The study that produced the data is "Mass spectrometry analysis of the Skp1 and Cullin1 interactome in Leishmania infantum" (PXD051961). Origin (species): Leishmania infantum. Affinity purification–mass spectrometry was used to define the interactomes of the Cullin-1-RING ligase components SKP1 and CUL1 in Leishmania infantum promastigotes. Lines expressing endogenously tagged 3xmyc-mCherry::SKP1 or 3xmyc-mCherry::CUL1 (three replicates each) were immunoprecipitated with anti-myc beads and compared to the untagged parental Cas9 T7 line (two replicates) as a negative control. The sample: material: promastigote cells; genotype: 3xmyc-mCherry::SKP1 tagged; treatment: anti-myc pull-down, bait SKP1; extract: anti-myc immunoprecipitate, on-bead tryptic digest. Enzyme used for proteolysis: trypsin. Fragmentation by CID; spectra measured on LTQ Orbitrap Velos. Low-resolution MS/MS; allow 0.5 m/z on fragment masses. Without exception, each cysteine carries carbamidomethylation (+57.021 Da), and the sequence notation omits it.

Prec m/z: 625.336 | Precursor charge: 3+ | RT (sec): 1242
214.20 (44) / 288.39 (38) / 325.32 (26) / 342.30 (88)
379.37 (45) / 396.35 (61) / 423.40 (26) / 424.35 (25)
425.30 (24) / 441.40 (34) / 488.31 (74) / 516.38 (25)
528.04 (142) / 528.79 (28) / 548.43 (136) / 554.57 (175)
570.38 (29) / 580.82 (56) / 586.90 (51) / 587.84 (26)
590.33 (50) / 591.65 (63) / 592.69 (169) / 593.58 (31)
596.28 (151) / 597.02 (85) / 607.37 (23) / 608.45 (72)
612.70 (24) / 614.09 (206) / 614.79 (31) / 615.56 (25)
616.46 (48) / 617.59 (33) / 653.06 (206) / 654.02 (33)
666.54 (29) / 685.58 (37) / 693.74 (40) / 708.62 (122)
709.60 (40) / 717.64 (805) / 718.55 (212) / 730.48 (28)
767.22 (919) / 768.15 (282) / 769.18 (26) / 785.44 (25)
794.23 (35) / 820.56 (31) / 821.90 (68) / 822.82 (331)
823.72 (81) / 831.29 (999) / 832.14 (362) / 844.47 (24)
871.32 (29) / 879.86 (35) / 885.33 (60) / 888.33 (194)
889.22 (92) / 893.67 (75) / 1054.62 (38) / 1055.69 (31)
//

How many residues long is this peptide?
16 residues in total.

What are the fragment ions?
y2 = 288.39, y4 = 488.31, y5 = 616.46, y6 = 730.48, y7 = 844.47, y9 = 1054.62, y9++ = 528.04, y10++ = 596.28, y11++ = 653.06, y12++ = 717.64, y13++ = 767.22, y14++ = 831.29, y14+++ = 554.57, y15++ = 888.33, y15+++ = 592.69, b2 = 214.20, b4 = 441.40, b5 = 570.38, b7 = 820.56, y12-H2O++ = 708.62, b3 or b6++ = 342.30, y9 13C = 1055.69

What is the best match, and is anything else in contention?
1. VNQVELHPLNNQAELR (confidence 99%)

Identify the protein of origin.
9,11-endoperoxide prostaglandin H2 reductase (LINF_310029700, A0A6L0XW33), residues 169 to 184 (shared; other genes: 1).